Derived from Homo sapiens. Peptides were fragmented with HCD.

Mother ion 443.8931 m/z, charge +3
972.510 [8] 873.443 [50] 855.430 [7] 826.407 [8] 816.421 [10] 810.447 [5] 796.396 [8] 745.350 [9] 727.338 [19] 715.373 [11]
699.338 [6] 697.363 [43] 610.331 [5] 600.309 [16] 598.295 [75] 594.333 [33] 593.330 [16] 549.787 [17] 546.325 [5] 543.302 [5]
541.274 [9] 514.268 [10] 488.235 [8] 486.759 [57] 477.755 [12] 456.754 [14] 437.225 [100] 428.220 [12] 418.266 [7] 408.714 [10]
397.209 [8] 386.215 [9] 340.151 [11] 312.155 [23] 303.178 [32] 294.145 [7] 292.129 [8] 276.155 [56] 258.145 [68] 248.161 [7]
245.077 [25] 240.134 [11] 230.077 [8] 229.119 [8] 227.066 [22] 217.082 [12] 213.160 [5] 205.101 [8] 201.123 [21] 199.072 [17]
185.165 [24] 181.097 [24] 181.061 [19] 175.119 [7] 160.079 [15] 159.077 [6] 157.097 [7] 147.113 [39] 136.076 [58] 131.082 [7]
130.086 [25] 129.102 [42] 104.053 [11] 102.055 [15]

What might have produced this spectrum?
EDIVGTARPDEK - 0.99

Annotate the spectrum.
147.113 → y(1)
276.155 → y(2)
488.235 → y(4)
715.373 → y(6)
816.421 → y(7)
408.714 → y(7)++
873.443 → y(8)
437.225 → y(8)++
972.510 → y(9)
486.759 → y(9)++
543.302 → y(10)++
245.077 → b(2)
129.102 → y(1)-H2O
130.086 → y(1)-NH3
258.145 → y(2)-H2O
697.363 → y(6)-H2O
855.430 → y(8)-H2O
428.220 → y(8)-H2O++
477.755 → y(9)-H2O++
227.066 → b(2)-H2O
340.151 → b(3)-H2O
102.055 → a(1)
217.082 → a(2)
131.082 → int(GT-CO)
157.097 → int(VG)
159.077 → int(GT)
185.165 → int(IV-CO)
201.123 → int(DI-CO)
213.160 → int(IV)
229.119 → int(DI)
386.215 → int(GTAR)